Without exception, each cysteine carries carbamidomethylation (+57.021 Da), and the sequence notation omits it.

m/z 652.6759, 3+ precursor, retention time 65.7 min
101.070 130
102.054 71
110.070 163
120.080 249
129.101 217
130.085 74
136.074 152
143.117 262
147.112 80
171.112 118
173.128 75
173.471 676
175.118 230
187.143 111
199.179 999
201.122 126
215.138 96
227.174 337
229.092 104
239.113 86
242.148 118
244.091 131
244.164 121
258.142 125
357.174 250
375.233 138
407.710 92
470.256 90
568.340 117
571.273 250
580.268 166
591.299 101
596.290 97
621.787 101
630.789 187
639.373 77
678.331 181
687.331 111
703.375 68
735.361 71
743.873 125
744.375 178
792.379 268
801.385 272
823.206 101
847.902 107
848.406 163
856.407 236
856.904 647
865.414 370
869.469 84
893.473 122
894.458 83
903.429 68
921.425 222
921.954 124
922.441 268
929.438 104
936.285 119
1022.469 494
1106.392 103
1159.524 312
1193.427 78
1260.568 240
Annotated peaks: y1+ 175.12, y3+ 375.23, y6+ 678.33, y7+ 792.38, y8+ 921.43, y9+ 1022.47, y10+ 1159.52, y10++ 580.27, y11+ 1260.57, y11++ 630.79, y12++ 687.33, y13++ 743.87, y14++ 801.39, y15++ 865.41, y16++ 921.95, b2+ 227.17, b4+ 470.26, y11-H2O++ 621.79, y13-NH3++ 735.36, y15-H2O++ 856.41, y15-NH3++ 856.90, a2+ 199.18, internal SI-CO 173.13, internal LT-CO 187.14, internal SI 201.12, internal LT 215.14, internal TH 239.11, internal LQ 242.15, internal QD 244.09, internal LQD 357.17, immonium Q 101.07, immonium E 102.05, immonium H 110.07, y13++ isotope 744.38
Putative peptide: LLQDLLTHTENSSESIR
Conf.: 99%
Mods: none; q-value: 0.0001

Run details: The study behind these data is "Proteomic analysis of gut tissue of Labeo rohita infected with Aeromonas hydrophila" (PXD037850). Source species: Labeo rohita. Recorded for this sample: material: intestine tissue; treatment: vehicle (PBS injection); time: 48 hours post infection. Digest: trypsin. Acquisition details: instrument Orbitrap Fusion, fragmentation HCD.